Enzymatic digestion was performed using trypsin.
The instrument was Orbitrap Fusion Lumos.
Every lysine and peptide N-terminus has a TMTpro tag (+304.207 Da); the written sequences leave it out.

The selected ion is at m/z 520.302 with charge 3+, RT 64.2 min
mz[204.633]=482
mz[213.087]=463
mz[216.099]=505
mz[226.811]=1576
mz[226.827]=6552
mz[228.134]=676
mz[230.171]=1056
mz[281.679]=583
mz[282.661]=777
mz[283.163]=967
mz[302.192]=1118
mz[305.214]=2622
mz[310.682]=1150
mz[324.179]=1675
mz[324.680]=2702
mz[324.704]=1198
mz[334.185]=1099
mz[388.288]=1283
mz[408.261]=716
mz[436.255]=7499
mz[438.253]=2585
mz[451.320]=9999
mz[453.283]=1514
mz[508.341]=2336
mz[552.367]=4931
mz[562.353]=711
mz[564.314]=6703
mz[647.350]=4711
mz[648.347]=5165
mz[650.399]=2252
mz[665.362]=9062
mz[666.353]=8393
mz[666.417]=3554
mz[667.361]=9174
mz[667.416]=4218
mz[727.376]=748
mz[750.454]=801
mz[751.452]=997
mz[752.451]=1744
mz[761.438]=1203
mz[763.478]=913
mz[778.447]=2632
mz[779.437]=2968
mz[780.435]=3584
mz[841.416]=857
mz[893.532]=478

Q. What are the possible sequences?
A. MQYNPLGK
Conf.: 0.99
Other candidates: none

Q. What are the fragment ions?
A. 305.214: tag ion, 408.261: a1+, 436.255: b1+, 451.320: y1+, 508.341: y2+, 564.314: b2+, 727.376: b3+, 841.416: b4+

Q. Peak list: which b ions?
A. b1, b2, b3 and b4.